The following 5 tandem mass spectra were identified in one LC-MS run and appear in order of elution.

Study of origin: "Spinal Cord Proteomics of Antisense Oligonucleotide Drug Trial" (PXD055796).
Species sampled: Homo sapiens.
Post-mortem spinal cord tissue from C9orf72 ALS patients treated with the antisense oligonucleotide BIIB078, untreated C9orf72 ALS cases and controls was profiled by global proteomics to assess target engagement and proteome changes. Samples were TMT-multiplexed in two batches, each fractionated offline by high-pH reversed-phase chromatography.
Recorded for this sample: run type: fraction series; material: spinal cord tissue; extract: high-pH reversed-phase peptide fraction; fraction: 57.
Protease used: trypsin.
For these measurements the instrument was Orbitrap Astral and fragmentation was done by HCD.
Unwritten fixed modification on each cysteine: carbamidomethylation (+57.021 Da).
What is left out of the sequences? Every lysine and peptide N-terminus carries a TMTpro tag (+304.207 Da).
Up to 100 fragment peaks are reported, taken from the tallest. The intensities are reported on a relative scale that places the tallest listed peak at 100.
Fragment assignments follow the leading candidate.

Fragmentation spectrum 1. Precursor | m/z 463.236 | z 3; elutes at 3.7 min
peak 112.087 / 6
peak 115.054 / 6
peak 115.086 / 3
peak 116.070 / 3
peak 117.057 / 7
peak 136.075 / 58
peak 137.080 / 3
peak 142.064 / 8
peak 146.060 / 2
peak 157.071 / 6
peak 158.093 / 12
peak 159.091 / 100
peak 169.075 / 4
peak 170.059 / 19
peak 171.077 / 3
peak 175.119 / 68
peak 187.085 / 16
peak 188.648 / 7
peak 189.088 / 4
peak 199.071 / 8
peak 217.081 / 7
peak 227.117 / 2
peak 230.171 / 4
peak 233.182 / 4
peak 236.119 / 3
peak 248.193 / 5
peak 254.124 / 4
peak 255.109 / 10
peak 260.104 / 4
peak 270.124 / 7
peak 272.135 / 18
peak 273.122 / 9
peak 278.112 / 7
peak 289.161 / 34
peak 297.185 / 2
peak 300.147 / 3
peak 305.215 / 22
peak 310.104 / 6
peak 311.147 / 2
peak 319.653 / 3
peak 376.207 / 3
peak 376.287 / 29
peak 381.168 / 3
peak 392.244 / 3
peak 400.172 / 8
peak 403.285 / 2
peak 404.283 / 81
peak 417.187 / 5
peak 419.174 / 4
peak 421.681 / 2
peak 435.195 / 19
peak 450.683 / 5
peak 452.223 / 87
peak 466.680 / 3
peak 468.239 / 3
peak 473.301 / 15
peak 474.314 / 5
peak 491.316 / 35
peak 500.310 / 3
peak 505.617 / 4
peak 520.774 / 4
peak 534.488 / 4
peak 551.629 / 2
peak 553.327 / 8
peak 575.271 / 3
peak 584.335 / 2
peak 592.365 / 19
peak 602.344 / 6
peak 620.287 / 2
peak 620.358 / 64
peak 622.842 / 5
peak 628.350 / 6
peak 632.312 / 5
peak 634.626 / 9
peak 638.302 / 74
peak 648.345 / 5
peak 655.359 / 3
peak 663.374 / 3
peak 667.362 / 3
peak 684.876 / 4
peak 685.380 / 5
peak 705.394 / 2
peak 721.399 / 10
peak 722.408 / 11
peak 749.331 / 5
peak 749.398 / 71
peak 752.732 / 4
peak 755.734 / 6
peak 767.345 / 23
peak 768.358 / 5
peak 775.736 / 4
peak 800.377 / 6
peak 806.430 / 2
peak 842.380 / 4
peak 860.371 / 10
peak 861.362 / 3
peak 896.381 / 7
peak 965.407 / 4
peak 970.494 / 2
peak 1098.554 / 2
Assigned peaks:
- 175.119: y1
- 289.161: y2
- 452.223: y3
- 638.302: y4
- 319.653: y4^2
- 767.345: y5
- 896.381: y6
- 404.283: b1
- 491.316: b2
- 620.358: b3
- 749.398: b4
- 1098.554: b6
- 158.093: y1-NH3
- 272.135: y2-NH3
- 435.195: y3-NH3
- 620.287: y4-H2O
- 311.147: y4-NH3^2
- 749.331: y5-H2O
- 965.407: y7-H2O
- 473.301: b2-H2O
- 602.344: b3-H2O
- 376.287: a1
- 592.365: a3
- 721.399: a4
- 189.088: internal SE-CO
- 199.071: internal SE-H2O
- 217.081: internal SE
- 278.112: internal YN
- 112.087: imm(R-NH3)
- 136.075: imm(Y)
- 159.091: imm(W)
- 305.215: whole tag
- 137.080: imm(Y) isotope
- 722.408: a4 isotope
Possible peptides:
1. VSEEWYNR picked at isotope +1 (99%)

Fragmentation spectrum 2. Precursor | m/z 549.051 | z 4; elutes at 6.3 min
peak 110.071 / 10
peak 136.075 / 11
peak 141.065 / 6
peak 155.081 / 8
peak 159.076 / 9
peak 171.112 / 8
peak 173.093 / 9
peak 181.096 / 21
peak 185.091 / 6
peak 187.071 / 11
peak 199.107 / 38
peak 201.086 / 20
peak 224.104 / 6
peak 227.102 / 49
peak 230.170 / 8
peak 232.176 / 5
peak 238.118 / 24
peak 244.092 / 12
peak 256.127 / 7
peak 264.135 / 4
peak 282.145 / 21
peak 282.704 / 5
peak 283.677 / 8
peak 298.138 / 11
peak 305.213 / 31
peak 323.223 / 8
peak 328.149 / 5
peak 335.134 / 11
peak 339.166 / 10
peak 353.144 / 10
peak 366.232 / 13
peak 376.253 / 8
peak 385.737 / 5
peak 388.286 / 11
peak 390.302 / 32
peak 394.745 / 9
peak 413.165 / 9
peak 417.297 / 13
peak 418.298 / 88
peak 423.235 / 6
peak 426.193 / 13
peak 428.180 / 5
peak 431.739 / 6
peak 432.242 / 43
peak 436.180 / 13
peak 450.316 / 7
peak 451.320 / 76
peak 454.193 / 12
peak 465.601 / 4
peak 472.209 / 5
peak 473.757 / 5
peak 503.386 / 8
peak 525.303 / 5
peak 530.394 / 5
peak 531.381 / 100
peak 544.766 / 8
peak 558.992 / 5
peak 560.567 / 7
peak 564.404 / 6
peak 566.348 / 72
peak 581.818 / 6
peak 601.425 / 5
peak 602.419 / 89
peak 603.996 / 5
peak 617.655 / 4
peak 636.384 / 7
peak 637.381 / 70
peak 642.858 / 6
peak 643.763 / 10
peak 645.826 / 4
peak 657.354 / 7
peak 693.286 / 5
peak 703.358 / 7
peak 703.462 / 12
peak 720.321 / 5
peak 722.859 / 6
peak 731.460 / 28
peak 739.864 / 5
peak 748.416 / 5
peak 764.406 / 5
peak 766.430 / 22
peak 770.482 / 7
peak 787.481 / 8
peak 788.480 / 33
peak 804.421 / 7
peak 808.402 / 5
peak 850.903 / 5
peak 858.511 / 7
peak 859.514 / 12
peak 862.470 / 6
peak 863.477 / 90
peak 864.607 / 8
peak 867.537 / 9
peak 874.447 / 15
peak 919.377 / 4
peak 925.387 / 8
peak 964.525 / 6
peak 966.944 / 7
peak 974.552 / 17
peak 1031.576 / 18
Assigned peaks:
- 451.320: y1
- 566.348: y2
- 283.677: y2^2
- 637.381: y3
- 766.430: y4
- 863.477: y5
- 432.242: y5^2
- 964.525: y6
- 581.818: y8^2
- 703.358: y11^2
- 418.298: b1
- 531.381: b2
- 602.419: b3
- 731.460: b4
- 788.480: b5
- 859.514: b6
- 974.552: b7
- 1031.576: b8
- 748.416: y4-H2O
- 423.235: y5-H2O^2
- 473.757: y6-H2O^2
- 722.859: y12-H2O^2
- 770.482: b5-H2O
- 390.302: a1
- 503.386: a2
- 703.462: a4
- 155.081: internal GP
- 159.076: internal EG-CO
- 171.112: internal PT-CO
- 173.093: internal AE-CO
- 181.096: internal PT-H2O
- 187.071: internal EG
- 199.107: internal PT
- 201.086: internal AE
- 227.102: internal PE
- 238.118: internal GPT-H2O
- 244.092: internal GAN[Deamidated]
- 256.127: internal GPT
- 298.138: internal PEA
- 328.149: internal TPE
- 413.165: internal PEAD
- 305.213: whole tag
Possible peptides:
1. IIAEGAN[Deamidated]GPTTPEADK (98%)

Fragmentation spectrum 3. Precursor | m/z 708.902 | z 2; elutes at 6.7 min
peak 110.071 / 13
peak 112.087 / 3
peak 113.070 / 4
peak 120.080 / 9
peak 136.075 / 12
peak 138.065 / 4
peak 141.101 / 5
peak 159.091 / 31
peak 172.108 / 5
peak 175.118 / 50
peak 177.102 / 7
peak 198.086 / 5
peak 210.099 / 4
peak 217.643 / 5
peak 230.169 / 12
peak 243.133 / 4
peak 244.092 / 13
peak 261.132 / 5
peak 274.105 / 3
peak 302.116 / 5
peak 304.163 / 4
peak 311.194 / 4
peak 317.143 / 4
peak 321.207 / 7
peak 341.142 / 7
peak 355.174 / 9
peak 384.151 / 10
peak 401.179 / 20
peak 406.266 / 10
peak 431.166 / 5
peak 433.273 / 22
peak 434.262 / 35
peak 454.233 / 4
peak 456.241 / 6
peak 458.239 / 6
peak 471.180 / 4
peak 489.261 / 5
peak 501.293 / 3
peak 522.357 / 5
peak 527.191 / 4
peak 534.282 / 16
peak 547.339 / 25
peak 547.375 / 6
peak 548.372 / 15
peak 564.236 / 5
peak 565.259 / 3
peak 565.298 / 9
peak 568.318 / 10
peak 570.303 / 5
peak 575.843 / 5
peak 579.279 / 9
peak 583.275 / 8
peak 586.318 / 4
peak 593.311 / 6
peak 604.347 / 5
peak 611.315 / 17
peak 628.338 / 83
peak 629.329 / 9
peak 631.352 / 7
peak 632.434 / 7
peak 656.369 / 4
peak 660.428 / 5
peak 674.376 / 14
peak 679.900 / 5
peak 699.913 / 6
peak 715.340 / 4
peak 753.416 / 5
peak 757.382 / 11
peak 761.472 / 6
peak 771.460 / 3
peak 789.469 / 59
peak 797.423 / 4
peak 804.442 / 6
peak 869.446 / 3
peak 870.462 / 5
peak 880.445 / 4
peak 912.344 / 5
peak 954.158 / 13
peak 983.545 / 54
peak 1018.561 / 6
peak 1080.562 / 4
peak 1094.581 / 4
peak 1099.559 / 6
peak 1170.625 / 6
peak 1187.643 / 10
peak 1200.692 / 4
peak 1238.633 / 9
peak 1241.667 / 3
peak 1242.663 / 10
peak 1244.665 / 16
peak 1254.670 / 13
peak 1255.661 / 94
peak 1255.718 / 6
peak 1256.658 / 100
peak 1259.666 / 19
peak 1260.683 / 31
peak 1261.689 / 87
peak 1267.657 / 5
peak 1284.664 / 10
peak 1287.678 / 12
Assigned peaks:
- 175.118: y1
- 304.163: y2
- 628.338: y5
- 757.382: y6
- 870.462: y7
- 983.545: y8
- 434.262: b1
- 547.339: b2
- 660.428: b3
- 789.469: b4
- 401.179: y3-NH3
- 611.315: y5-NH3
- 771.460: b4-H2O
- 406.266: a1
- 632.434: a3
- 761.472: a4
- 699.913: parent-H2O^2
- 112.087: imm(R-NH3)
Possible peptides:
1. ELLEPLNER (99%)

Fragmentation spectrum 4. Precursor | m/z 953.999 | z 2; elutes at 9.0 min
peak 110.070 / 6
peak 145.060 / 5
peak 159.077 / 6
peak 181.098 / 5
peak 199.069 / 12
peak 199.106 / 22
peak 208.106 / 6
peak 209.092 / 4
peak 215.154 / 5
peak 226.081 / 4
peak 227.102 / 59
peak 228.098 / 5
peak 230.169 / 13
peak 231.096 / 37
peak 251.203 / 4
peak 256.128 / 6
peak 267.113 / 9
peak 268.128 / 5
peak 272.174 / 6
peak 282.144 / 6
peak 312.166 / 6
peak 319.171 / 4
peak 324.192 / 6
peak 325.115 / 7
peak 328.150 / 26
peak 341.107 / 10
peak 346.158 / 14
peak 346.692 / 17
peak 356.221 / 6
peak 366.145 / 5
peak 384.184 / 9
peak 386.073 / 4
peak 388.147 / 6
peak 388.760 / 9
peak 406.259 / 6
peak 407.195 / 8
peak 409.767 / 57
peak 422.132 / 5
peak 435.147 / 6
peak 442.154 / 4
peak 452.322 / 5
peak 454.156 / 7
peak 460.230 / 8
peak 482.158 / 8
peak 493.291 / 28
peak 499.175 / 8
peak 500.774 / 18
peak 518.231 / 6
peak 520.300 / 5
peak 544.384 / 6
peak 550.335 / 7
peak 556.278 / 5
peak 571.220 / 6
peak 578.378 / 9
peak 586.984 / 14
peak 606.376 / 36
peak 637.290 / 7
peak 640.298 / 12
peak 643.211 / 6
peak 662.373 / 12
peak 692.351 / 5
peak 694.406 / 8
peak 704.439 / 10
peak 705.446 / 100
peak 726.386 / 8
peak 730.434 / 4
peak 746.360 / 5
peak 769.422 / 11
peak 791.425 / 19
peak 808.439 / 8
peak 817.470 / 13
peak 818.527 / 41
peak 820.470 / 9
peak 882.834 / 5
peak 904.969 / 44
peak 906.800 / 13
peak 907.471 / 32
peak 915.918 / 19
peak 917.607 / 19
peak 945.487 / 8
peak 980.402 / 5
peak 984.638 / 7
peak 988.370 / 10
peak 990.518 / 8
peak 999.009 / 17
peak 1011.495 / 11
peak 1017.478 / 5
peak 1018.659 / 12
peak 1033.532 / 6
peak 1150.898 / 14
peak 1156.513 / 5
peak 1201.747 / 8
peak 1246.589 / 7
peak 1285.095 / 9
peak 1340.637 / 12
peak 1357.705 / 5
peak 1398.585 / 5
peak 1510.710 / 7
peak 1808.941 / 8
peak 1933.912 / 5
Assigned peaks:
- 346.158: y3
- 406.259: b1
- 493.291: b2
- 606.376: b3
- 705.446: b4
- 818.527: b5
- 917.607: b6
- 231.096: y2-H2O
- 328.150: y3-H2O
- 578.378: a3
- 945.487: parent-NH3^2
- 388.147: internal SADN
Possible peptides:
1. TSLVIVESADNQPET (99%)

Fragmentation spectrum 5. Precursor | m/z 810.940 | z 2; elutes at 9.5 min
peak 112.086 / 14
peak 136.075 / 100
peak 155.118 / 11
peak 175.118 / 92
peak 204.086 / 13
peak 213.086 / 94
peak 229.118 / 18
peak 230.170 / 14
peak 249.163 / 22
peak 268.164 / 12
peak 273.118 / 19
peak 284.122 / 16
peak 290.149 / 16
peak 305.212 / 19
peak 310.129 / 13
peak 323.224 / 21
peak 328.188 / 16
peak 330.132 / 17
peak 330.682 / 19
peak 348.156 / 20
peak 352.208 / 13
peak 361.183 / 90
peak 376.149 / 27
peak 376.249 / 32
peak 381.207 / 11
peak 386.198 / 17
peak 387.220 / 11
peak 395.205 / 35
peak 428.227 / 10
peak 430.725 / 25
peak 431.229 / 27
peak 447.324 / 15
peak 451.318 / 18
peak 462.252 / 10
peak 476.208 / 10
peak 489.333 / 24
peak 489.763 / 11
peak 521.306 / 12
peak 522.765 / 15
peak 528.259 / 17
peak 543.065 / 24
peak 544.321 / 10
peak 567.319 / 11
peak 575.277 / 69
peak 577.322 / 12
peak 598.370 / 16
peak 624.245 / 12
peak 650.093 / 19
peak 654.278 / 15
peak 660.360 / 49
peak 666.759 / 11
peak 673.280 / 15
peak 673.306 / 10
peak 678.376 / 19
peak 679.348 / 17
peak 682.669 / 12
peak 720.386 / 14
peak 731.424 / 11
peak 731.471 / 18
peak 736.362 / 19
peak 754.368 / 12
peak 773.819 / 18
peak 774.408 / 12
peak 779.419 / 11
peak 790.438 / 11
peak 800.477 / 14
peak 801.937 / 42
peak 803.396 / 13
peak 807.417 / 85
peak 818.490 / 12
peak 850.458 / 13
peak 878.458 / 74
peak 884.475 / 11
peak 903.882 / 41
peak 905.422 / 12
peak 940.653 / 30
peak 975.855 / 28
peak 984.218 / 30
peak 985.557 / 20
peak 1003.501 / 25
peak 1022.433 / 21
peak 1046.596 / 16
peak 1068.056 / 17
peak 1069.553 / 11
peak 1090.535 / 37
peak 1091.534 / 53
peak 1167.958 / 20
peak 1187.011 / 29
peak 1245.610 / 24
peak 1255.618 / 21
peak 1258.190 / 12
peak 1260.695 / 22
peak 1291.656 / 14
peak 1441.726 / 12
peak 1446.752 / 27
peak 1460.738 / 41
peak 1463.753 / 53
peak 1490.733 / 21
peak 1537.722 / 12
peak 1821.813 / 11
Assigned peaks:
- 175.118: y1
- 290.149: y2
- 361.183: y3
- 476.208: y4
- 575.277: y5
- 803.396: y7
- 1003.501: y9
- 1245.610: y11
- 376.249: b1
- 489.333: b2
- 731.471: b4
- 818.490: b5
- 1046.596: b7
- 1260.695: b9
- 1446.752: b11
- 273.118: y2-NH3
- 673.280: y6-NH3
- 800.477: b5-H2O
- 801.937: parent-H2O^2
- 112.086: imm(R-NH3)
- 305.212: whole tag
Possible peptides:
1. AIEISLDVDADR (99%)